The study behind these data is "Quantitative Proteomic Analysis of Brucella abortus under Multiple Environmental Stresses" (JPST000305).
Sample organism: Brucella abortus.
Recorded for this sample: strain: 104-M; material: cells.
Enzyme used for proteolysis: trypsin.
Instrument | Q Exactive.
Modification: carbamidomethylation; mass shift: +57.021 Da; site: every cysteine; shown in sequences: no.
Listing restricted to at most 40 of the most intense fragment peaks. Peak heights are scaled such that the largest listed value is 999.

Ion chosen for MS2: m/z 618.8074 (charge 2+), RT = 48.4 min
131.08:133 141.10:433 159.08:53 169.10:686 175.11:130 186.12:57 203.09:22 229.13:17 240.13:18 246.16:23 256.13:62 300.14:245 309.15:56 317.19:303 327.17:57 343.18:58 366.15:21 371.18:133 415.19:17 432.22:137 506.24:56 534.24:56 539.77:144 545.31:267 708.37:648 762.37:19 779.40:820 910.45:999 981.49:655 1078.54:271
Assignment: SAPAMAYLDAAR, probability 0.99
Chemical formula: C53H85N15O17S
Matched intensity: 95%
Bonds covered: 9 of 11
Protein match: Septum site-determining protein MinD (minD, Q577D4)
Order taken from the database: S1-A2, A11-R12
What each peak is: 246.16 -> y(2), 317.19 -> y(3), 432.22 -> y(4), 545.31 -> y(5), 708.37 -> y(6), 779.40 -> y(7), 910.45 -> y(8), 981.49 -> y(9), 1078.54 -> y(10), 539.77 -> y(10)^2+, 159.08 -> b(2), 256.13 -> b(3), 327.17 -> b(4), 229.13 -> y(2)-17, 415.19 -> y(4)-17, 309.15 -> b(4)-18, 131.08 -> a(2), 141.10 -> internal AP-28, 169.10 -> internal AP, 203.09 -> internal AM, 240.13 -> internal APA, 300.14 -> internal PAM, 366.15 -> internal MAY, 371.18 -> internal APAM, 534.24 -> internal PAMAY